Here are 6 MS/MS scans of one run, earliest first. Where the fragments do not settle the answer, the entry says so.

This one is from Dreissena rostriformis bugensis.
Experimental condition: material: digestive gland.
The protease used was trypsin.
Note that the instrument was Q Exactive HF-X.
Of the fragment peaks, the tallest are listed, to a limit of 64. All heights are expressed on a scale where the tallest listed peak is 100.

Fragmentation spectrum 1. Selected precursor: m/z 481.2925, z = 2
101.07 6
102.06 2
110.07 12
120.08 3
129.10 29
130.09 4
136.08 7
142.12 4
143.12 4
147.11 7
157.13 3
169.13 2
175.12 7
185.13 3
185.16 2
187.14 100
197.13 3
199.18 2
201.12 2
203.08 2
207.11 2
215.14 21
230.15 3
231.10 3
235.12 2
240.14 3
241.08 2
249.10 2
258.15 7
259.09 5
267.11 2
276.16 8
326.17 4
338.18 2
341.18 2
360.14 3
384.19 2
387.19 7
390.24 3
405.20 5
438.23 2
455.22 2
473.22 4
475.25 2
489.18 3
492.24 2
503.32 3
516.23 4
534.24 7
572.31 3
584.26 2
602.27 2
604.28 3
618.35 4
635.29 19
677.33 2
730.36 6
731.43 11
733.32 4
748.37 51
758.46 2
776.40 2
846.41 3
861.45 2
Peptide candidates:
1. TKIDISGVK isolated at M+1 [0.85]
2. anything else [0.15]
Modified residues: none
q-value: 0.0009
Observed mass: 960.570 Da (M+1 peak)
Order taken from the database: T1-K2, S6-V8
Assigned peaks:
  147.11 y1+
  390.24 y4+
  503.32 y5+
  618.35 y6+
  731.43 y7+
  230.15 b2+
  129.10 y1-H2O+
  130.09 y1-NH3+

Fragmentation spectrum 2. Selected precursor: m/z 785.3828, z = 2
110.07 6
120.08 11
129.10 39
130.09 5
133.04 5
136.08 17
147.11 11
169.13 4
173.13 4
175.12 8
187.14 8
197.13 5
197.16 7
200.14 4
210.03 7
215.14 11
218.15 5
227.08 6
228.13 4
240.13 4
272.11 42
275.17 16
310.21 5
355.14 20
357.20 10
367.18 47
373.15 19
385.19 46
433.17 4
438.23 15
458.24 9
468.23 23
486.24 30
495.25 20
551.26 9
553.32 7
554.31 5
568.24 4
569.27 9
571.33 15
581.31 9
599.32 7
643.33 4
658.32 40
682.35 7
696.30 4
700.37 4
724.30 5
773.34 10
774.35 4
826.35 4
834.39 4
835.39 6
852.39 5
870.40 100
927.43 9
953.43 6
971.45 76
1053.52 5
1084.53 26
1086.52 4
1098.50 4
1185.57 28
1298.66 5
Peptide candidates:
1. C[+39.9949]KLTITPDYGYGAK [0.75]
2. anything else [0.25]
Observed mass: 1568.751 Da
Assigned peaks:
  147.11 y1+
  218.15 y2+
  275.17 y3+
  438.23 y4+
  495.25 y5+
  658.32 y6+
  870.40 y8+
  971.45 y9+
  1084.53 y10+
  1185.57 y11+
  1298.66 y12+
  272.11 b2+
  385.19 b3+
  486.24 b4+
  599.32 b5+
  700.37 b6+
  129.10 y1-H2O+
  130.09 y1-NH3+
  200.14 y2-H2O+
  852.39 y8-H2O+
  953.43 y9-H2O+
  367.18 b3-H2O+
  468.23 b4-H2O+
  581.31 b5-H2O+
  682.35 b6-H2O+
  357.20 a3+
  458.24 a4+
  571.33 a5+
  187.14 int(LT-CO)
  197.13 int(LT-H2O)
  215.14 int(LT)
  433.17 int(PDYG)
  136.08 Imm-Y

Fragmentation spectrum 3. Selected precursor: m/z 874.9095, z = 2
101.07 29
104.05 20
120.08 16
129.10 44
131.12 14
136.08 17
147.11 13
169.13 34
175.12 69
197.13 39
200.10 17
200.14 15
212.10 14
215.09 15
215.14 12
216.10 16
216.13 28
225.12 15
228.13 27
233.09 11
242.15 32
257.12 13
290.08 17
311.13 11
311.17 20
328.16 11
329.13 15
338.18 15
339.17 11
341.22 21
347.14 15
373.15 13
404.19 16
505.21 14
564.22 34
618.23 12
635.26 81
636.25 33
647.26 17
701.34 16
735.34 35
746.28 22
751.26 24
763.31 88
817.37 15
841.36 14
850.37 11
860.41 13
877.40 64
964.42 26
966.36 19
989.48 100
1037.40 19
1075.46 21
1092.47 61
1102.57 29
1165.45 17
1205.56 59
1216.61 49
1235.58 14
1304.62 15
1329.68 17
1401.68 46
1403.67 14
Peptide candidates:
1. MTNPVIQNDFSYYR isolated at M+1 [0.99]
Modified residues: none
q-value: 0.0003
Observed mass: 1747.804 Da (M+1 peak)
Order taken from the database: M1-T2, F10-Y12
Assigned peaks:
  175.12 y1+
  338.18 y2+
  735.34 y5+
  850.37 y6+
  964.42 y7+
  1092.47 y8+
  1205.56 y9+
  1304.62 y10+
  1401.68 y11+
  701.34 y11++
  233.09 b2+
  347.14 b3+
  1075.46 y8-NH3+
  215.09 b2-H2O+
  329.13 b3-H2O+
  311.17 int(NPV)
  341.22 int(VIQ)
  101.07 Imm-Q
  104.05 Imm-M
  120.08 Imm-F
  136.08 Imm-Y

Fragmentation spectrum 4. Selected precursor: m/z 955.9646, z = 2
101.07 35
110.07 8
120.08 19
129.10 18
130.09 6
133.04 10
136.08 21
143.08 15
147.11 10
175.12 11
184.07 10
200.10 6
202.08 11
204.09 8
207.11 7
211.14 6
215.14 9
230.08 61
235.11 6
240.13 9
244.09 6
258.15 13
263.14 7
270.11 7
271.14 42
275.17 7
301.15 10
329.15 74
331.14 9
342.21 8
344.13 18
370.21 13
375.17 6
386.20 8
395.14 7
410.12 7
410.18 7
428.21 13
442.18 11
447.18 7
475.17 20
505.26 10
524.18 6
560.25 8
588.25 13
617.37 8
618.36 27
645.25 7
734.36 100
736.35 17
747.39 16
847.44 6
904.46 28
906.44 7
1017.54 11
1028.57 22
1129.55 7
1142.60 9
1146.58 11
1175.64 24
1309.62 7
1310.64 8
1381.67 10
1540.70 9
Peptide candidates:
1. AAQVC[+57.0215]AFELGIPMDM[+15.9949]IK isolated at M+1 [0.25]
2. AAQVC[+57.0215]AFELGIPM[+15.9949]DMIK isolated at M+1 [0.20]
3. anything else [0.55]
Observed mass: 1909.915 Da (M+1 peak)
Assigned peaks for the first candidate:
  147.11 y1+
  143.08 b2+
  271.14 b3+
  370.21 b4+
  129.10 y1-H2O+
  130.09 y1-NH3+
  342.21 a4+
  101.07 Imm-Q
  120.08 Imm-F
  133.04 Imm-C(cam)

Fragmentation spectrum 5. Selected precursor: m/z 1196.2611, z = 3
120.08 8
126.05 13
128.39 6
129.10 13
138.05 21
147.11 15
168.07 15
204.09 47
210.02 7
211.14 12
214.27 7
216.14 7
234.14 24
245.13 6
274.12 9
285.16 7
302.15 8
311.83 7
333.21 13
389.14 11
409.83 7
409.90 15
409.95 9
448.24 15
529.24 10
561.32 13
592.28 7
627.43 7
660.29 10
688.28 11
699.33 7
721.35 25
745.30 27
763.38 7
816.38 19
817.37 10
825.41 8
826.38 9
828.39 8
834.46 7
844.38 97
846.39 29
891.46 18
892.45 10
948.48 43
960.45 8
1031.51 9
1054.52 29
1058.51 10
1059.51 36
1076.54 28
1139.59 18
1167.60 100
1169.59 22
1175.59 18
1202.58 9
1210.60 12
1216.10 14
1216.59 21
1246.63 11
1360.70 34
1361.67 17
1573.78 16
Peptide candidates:
1. LC[+57.0215]NYHGVPLIPFGSGTGLEGGVN[+0.9840]AVQGGLC[+57.0215]LDVSK [0.75]
2. LC[+57.0215]NYHGVPLIPFGSGTGLEGGVNAVQGGLC[+57.0215]LDVSK isolated at M+1 [0.10]
Observed mass: 3585.761 Da
Assigned peaks for the first candidate:
  147.11 y1+
  234.14 y2+
  333.21 y3+
  448.24 y4+
  561.32 y5+
  721.35 y6+
  891.46 y8+
  948.48 y9+
  1076.54 y10+
  1175.59 y11+
  1246.63 y12+
  1361.67 y13+
  1210.60 y25++
  274.12 b2+
  688.28 b5+
  745.30 b6+
  844.38 b7+
  1054.52 b9+
  1167.60 b10+
  129.10 y1-H2O+
  216.14 y2-H2O+
  1059.51 y10-NH3+
  826.38 b7-H2O+
  816.38 a7+
  211.14 int(PL)
  245.13 int(PF)
  285.16 int(VQG)
  302.15 int(PFG)
  120.08 Imm-F

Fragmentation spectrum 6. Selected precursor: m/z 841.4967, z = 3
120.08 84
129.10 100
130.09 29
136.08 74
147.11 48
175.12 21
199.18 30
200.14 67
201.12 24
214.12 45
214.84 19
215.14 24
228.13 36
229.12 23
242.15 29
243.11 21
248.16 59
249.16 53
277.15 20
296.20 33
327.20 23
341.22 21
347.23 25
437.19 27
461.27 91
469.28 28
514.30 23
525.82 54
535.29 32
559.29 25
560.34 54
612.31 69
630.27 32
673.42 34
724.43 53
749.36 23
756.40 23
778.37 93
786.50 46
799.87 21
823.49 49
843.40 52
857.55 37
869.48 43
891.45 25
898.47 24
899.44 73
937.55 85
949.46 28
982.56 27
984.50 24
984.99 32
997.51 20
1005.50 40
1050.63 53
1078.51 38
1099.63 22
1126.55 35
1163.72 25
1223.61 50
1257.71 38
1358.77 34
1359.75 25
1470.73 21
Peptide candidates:
1. KAGGISPLVNLLTGTNQALLVNVTK isolated at M+1 [0.99]
Modified residues: none
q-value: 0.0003
Observed mass: 2521.468 Da (M+1 peak)
Order taken from the database: K1-A2, G3-S6, P7-L8, G14-T15, N16-Q17
Assigned peaks:
  147.11 y1+
  248.16 y2+
  347.23 y3+
  461.27 y4+
  560.34 y5+
  673.42 y6+
  786.50 y7+
  857.55 y8+
  1099.63 y10+
  1257.71 y12+
  1358.77 y13+
  200.14 b2+
  514.30 b6+
  724.43 b8+
  823.49 b9+
  937.55 b10+
  469.28 b10++
  1050.63 b11+
  525.82 b11++
  1163.72 b12+
  129.10 y1-H2O+
  130.09 y1-NH3+
  120.08 b3-H2O++
  201.12 int(IS)
  214.12 int(VN)
  215.14 int(LT)
  228.13 int(NL)
  243.11 int(NQ)
  327.20 int(LVN)
  341.22 int(NLL)